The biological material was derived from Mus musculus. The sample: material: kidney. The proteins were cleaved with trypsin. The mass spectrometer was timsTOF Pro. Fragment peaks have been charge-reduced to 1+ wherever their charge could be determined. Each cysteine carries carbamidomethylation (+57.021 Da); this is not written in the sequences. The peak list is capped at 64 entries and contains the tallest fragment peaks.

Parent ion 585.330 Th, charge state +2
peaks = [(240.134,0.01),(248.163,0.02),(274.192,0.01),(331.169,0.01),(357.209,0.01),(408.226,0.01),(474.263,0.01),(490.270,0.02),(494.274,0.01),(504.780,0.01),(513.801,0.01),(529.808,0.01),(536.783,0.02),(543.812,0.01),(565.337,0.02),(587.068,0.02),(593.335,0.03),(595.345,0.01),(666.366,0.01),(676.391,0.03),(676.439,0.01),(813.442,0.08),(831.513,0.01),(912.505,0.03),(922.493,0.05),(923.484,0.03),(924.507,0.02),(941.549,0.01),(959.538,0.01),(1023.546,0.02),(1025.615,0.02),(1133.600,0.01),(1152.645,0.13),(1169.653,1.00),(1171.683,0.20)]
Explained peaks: 248.163 = y2 +TK | 676.391 = y5 +VK[hydroxyisobutyryl]D | 813.442 = y6 +H | 912.505 = y7 +V | 1025.615 = y8 +L | 357.209 = b4 | 494.274 = b5 +H | 593.335 = b6 +V | 922.493 = b8 +K[hydroxyisobutyryl]D | 1023.546 = b9 +T | 504.780 = y8-NH3(2+) | 240.134 = b3-H2O | 1169.653 = precursor
Best candidate: GSLVHVK[hydroxyisobutyryl]DTK (fairly high, 90%)
PTMs: hydroxyisobutyrylation on K7 | Elemental formula: C51H88N14O17 | Calculated monoisotopic mass: 1168.6452 Da | Intensity explained: 68% | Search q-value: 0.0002 | Protein: Carboxylic ester hydrolase (Ces2b, Q6PDB7) | Residues the ladder does not order: G1-S2, K7-D8